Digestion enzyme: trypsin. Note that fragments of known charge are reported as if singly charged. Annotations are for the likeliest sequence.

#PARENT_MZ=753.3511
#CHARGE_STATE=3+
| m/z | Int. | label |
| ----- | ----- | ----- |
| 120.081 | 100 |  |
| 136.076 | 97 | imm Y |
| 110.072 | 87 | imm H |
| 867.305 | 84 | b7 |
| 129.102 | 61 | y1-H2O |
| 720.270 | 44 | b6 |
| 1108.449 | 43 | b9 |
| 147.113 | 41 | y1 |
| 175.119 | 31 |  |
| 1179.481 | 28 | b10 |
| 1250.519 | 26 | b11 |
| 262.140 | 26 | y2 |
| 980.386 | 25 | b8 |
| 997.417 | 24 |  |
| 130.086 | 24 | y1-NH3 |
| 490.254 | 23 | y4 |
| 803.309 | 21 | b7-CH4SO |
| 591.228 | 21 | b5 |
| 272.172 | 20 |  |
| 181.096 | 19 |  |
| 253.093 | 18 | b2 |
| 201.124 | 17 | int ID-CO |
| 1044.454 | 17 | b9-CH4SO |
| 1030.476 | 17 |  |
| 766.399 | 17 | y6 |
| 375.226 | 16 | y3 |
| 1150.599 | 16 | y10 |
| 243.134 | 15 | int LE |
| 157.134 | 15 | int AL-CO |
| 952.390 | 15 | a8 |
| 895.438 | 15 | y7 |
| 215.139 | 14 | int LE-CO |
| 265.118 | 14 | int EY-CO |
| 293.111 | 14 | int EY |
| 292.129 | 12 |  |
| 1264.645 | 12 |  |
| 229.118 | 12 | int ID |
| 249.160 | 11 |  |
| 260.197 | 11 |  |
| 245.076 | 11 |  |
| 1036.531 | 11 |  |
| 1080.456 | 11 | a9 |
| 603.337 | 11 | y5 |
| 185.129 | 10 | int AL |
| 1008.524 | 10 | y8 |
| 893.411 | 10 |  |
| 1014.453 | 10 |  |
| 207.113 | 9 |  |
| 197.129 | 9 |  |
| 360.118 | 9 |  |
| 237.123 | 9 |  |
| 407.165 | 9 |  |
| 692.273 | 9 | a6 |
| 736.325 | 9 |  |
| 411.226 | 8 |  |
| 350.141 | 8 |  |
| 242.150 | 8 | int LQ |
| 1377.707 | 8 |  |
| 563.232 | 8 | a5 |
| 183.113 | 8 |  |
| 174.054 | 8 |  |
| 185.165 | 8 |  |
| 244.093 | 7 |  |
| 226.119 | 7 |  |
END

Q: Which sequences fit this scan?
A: HDSNHEM[Oxidation]LQAALEYIDLDK
Estimated confidence: 99%